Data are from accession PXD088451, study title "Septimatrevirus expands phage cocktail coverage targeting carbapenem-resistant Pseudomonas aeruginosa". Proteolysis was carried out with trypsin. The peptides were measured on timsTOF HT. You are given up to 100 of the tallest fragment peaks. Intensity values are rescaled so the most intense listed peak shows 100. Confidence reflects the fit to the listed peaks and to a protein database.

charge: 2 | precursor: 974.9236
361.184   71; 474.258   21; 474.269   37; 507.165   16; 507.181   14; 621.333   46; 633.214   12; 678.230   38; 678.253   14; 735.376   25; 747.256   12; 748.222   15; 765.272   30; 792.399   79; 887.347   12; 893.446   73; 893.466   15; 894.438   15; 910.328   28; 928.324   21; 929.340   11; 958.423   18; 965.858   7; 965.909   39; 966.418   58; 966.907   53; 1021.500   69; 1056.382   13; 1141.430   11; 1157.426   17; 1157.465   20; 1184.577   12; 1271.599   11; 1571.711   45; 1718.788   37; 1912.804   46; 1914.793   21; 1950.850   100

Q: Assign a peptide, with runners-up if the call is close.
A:
  DDFEGNSYQTGNFIEGR	0.99

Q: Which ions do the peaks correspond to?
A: 361.18 y3 | 474.27 y4 | 507.17 b4 | 621.33 y5 | 678.23 b6 | 735.38 y6 | 747.26 b7-H2O | 765.27 b7 | 792.40 y7 | 893.45 y8 | 910.33 b8-H2O | 928.32 b8 | 965.91 precursor-H2O^2 | 966.42 precursor-NH3^2 | 1021.50 y9 | 1056.38 b9 | 1157.43 b10 | 1184.58 y10 | 1271.60 y11 | 1571.71 y14 | 1718.79 y15

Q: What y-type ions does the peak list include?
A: y3, y4, y5, y6, y7, y8, y9, y10, y11, y14 and y15.